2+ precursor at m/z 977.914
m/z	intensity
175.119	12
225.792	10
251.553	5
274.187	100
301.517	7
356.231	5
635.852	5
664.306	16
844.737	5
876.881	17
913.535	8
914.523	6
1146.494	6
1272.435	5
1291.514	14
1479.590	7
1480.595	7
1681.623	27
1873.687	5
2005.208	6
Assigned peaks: 175.119 is y1 | 274.187 is y2 | 664.306 is y6 | 1146.494 is y10 | 876.881 is y15^2 | 1291.514 is b11 | 1681.623 is b15
Best hit: SDASEYRTEHDSMGDVR
Estimated confidence: 90%
Molecular formula: C77H119N25O33S
Residues whose order the peaks leave open: S1-D2, A3-R7, T8-D11, S12-D15

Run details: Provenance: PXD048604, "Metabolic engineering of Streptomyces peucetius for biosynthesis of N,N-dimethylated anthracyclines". The origin of the sample is Streptomyces peucetius subsp. caesius. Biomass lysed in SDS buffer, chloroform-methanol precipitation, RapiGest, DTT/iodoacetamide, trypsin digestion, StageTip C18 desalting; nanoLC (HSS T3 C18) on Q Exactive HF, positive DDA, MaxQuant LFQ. The peptides result from digestion with trypsin. Setup: Q Exactive HF, HCD.